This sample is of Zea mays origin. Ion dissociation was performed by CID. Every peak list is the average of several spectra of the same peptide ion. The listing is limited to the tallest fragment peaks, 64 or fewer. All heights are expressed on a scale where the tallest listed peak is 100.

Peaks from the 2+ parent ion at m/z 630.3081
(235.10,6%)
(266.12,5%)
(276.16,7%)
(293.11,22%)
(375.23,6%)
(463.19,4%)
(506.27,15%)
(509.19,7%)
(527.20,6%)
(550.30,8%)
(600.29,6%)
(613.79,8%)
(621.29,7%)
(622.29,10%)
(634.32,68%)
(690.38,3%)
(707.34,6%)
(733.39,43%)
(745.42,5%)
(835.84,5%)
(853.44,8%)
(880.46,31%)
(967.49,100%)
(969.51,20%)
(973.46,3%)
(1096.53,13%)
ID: YESFVQMVTR
Probability correct: 99%
PTMs: none
Molecular formula: C56H86N14O17S
Bond coverage: 8 of 9
Fragment ions:
* 276.16 = y2
* 375.23 = y3
* 506.27 = y4
* 634.32 = y5
* 733.39 = y6
* 880.46 = y7
* 967.49 = y8
* 1096.53 = y9
* 293.11 = b2
* 527.20 = b4
* 509.19 = b4-18
* 621.29 = parent-18(2+)
* 235.10 = internal SF